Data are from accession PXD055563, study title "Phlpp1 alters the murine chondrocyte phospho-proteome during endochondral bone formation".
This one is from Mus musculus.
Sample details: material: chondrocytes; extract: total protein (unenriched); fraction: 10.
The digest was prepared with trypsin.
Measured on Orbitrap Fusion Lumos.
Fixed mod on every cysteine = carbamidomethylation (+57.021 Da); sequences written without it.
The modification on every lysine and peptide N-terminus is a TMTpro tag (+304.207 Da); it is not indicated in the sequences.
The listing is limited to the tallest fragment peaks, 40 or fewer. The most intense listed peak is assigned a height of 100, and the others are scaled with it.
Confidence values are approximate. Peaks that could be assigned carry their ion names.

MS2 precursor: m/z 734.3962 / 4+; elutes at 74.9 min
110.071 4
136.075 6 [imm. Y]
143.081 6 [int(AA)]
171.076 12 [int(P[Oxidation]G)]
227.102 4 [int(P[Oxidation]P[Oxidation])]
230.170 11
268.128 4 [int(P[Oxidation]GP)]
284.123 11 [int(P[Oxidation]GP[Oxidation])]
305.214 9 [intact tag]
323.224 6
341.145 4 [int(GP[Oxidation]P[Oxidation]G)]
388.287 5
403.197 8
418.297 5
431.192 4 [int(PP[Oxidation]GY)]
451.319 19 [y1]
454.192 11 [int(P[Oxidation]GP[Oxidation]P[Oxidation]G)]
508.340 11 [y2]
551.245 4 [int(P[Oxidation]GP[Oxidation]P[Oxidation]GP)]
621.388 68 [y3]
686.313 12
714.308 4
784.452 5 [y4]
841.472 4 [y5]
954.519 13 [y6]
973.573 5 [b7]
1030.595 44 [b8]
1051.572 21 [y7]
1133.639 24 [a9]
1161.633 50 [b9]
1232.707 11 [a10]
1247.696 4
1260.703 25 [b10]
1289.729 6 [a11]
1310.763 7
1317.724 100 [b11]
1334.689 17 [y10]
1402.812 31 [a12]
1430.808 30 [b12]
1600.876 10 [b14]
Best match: REALGAAGMVGLP[Oxidation]GP[Oxidation]P[Oxidation]GPP[Oxidation]GYP[Oxidation]GK
Probability correct: 0.70
Other possibilities: none of these, probability 0.30